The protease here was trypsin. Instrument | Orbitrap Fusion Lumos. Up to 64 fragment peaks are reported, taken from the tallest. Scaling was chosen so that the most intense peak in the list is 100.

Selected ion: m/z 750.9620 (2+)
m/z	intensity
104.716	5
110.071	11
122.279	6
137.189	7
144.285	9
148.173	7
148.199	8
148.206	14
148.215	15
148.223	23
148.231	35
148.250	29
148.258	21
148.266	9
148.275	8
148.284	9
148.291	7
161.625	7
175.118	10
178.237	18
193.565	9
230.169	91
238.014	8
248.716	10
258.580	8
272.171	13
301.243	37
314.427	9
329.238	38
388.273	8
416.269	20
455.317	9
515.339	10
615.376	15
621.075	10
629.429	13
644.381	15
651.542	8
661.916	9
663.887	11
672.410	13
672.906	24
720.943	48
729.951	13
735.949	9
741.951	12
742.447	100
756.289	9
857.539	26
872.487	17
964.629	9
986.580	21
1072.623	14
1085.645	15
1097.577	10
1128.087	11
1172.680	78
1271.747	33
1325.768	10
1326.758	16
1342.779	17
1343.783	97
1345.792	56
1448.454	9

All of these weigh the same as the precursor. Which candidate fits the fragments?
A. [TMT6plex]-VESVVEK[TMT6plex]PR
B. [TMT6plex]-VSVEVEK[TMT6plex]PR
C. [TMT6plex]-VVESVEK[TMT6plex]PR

B: [TMT6plex]-VSVEVEK[TMT6plex]PR. Matched b and y ion counts: 9 for A, 13 for B and 9 for C.

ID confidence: 99%
Annotation: 175.118 (y1); 230.169 (intact tag); 272.171 (y2); 301.243 (a1); 329.238 (b1); 388.273 (a2); 416.269 (b2); 515.339 (b3); 615.376 (b7^2); 629.429 (y3); 644.381 (b4); 741.951 (prec-18^2); 742.447 (prec-17^2); 857.539 (y5); 872.487 (b6); 986.580 (y6); 1085.645 (y7); 1172.680 (y8)